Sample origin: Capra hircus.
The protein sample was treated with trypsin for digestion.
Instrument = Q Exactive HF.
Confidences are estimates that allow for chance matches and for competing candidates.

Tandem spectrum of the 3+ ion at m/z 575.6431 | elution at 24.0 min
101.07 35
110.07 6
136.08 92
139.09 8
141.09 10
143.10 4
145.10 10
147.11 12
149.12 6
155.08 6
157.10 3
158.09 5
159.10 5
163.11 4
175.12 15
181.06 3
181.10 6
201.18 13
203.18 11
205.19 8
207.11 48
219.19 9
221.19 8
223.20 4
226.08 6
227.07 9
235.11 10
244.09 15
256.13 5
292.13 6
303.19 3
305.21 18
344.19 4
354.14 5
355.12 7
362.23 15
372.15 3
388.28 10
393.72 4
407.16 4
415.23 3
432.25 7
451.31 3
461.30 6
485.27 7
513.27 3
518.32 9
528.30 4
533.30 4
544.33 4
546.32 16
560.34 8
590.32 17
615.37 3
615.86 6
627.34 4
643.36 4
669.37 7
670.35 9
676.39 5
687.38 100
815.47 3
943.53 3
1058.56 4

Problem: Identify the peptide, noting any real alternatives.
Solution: AYQDQK(itraq8)PGTSGLR
Estimated confidence: 0.99

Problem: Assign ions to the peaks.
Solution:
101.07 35 imm(Q)
110.07 6 ?
136.08 92 imm(Y)
139.09 8 ?
141.09 10 ?
143.10 4 ?
145.10 10 ?
147.11 12 ?
149.12 6 ?
155.08 6 internal PG
157.10 3 ?
158.09 5 y1-NH3
159.10 5 ?
163.11 4 ?
175.12 15 y1
181.06 3 ?
181.10 6 ?
201.18 13 ?
203.18 11 ?
205.19 8 ?
207.11 48 a2
219.19 9 ?
221.19 8 ?
223.20 4 ?
226.08 6 ?
227.07 9 ?
235.11 10 b2
244.09 15 internal QD
256.13 5 internal PGT
292.13 6 internal YQ
303.19 3 ?
305.21 18 ?
344.19 4 y7^2
354.14 5 ?
355.12 7 ?
362.23 15 ?
372.15 3 internal QDQ
388.28 10 ?
393.72 4 ?
407.16 4 internal YQD
415.23 3 y4-NH3
432.25 7 y4
451.31 3 ?
461.30 6 ?
485.27 7 ?
513.27 3 internal PGTSGL
518.32 9 ?
528.30 4 ?
533.30 4 y5
544.33 4 ?
546.32 16 ?
560.34 8 y8^2
590.32 17 y6
615.37 3 y9-H2O^2
615.86 6 y9-NH3^2
627.34 4 ?
643.36 4 ?
669.37 7 y7-H2O
670.35 9 y7-NH3
676.39 5 internal DQK(itraq8)
687.38 100 y7
815.47 3 ?
943.53 3 ?
1058.56 4 ?

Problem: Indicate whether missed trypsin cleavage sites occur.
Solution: No site was missed.

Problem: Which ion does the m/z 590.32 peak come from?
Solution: The ion y6 accounts for m/z 590.32: the last 6 residues (GTSGLR), charge 1+.

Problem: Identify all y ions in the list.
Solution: y1, y4, y5, y6, y7 and y8.